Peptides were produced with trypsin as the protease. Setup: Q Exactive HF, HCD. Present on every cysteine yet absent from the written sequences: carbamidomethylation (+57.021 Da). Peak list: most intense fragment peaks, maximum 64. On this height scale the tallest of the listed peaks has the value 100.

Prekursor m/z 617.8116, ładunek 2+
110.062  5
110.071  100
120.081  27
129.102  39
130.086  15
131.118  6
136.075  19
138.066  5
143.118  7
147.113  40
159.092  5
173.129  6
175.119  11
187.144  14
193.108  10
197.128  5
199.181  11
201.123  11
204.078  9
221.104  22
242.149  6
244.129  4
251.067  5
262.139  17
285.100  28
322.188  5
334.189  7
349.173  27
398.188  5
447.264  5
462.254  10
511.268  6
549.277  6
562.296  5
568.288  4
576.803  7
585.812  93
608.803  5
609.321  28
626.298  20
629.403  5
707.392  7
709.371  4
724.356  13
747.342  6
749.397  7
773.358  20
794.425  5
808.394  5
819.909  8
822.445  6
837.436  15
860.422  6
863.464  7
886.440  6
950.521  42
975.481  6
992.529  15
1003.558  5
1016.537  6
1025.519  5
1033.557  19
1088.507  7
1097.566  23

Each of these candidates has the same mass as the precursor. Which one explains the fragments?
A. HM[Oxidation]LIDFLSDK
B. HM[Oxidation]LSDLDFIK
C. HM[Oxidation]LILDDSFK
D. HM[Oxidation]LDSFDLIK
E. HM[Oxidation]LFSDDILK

Final answer: A, HM[Oxidation]LIDFLSDK.

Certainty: firm
Fragment assignments: 110.071: imm. H, 120.081: imm. F, 129.102: y1-H2O, 130.086: y1-NH3, 147.113: y1, 173.129: int LS-CO, 201.123: int LS, 221.104: b2-CH4SO, 244.129: y2-H2O, 262.139: y2, 285.100: b2, 334.189: b3-CH4SO, 349.173: y3, 398.188: b3, 462.254: y4, 511.268: b4, 549.277: y9 2+, 562.296: b5-CH4SO, 585.812: p-CH4SO 2+, 608.803: p-H2O 2+, 609.321: y5, 626.298: b5, 724.356: y6, 773.358: b6, 822.445: b7-CH4SO, 837.436: y7, 886.440: b7, 950.521: y8, 1033.557: y9-CH4SO, 1088.507: b9, 1097.566: y9